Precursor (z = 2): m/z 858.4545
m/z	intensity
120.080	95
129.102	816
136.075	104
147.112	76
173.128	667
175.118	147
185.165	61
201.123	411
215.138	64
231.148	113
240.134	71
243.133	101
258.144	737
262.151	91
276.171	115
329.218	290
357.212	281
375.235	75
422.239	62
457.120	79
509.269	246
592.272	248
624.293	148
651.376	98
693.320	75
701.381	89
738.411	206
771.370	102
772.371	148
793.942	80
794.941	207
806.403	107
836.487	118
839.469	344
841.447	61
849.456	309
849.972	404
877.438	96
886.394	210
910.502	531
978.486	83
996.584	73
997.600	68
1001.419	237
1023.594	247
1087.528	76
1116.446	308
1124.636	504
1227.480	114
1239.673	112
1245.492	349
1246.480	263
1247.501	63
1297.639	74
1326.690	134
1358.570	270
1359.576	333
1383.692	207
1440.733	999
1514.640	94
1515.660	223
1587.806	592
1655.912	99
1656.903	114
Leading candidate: KFGGSDTLATSYILSR, high
Error: +3.2 ppm; Share of listed intensity explained: 40%; Cleavages seen: 14 of 15; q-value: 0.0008; Protein: Electron transfer flavoprotein small subunit (etfB, E6MI06); Protein positions: 89-104; Protein's organism: Pseudoramibacter alactolyticus; Neutral mass: 1714.894 Da
Peak identities:
| m/z | ion |
|---|---|
| 120.08 | Imm-F |
| 136.08 | Imm-Y |
| 175.12 | y1 |
| 262.15 | y2 |
| 276.17 | b2 |
| 375.24 | y3 |
| 592.27 | b6 |
| 651.38 | y5 |
| 693.32 | b7 |
| 738.41 | y6 |
| 806.40 | b8 |
| 839.47 | y7 |
| 849.46 | prec-H2O^2 |
| 877.44 | b9 |
| 910.50 | y8 |
| 978.49 | b10 |
| 1023.59 | y9 |
| 1124.64 | y10 |
| 1239.67 | y11 |
| 1326.69 | y12 |
| 1383.69 | y13 |
| 1440.73 | y14 |
| 1587.81 | y15 |

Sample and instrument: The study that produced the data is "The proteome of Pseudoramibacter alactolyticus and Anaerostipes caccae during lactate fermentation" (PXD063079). Species listed for the study: Anaerostipes caccae and Pseudoramibacter alactolyticus. The sample: material: cells; time: mid-exponential phase. The digesting enzyme was trypsin. Fragment spectra were generated by HCD and measured on Q Exactive.